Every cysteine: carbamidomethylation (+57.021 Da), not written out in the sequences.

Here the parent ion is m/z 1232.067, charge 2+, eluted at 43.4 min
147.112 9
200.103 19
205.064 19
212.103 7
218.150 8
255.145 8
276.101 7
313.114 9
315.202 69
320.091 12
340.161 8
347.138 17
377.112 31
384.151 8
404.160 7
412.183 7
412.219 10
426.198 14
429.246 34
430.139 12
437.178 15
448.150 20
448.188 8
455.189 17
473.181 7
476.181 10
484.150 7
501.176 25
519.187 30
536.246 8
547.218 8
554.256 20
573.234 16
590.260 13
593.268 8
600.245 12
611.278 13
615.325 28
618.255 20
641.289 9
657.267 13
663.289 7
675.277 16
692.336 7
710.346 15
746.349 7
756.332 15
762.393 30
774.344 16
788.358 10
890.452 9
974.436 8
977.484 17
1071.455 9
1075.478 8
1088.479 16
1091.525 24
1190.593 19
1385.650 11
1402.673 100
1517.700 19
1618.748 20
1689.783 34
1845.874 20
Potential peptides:
#1 AAGM(ox)GDVGVATDPDVNSQFWNPAK	near certain, 99%
Modifications: oxidation on M4
Matched intensity: 80%
Bonds covered: 20 of 23
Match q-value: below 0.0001
Observed mass: 2462.119 Da
Residues whose order the peaks leave open: A1-G3, P13-D14
Fragment annotation: 147.112 is y1; 200.103 is b3; 205.064 is int(GM(ox)); 212.103 is int(NP); 218.150 is y2; 276.101 is int(AGM(ox)); 315.202 is y3; 320.091 is int(M(ox)GD); 340.161 is b5-CH4SO; 347.138 is b4; 377.112 is int(GM(ox)GD); 404.160 is b5; 412.219 is y4-NH3; 426.198 is int(PDVN); 429.246 is y4; 455.189 is b6-CH4SO; 501.176 is b6-H2O; 519.187 is b6; 554.256 is b7-CH4SO; 590.260 is a7; 600.245 is b7-H2O; 611.278 is b8-CH4SO; 615.325 is y5; 618.255 is b7; 641.289 is int(PDVNSQ); 657.267 is b8-H2O; 675.277 is b8; 710.346 is b9-CH4SO; 746.349 is a9; 756.332 is b9-H2O; 762.393 is y6; 774.344 is b9; 890.452 is y7; 977.484 is y8; 1091.525 is y9; 1190.593 is y10; 1385.650 is y12-NH3; 1402.673 is y12; 1517.700 is y13; 1618.748 is y14; 1689.783 is y15; 1845.874 is y17

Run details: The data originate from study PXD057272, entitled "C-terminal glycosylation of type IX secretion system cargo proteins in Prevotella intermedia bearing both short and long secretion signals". Species of origin: Prevotella intermedia ATCC 25611 = DSM 20706. The sample: strain: ATCC 25611; medium: brain-heart infusion and tryptic soy broth with hemin, vitamin K and cysteine; time: 24 h growth. enzyme=trypsin. Note that the instrument was Orbitrap Fusion Lumos.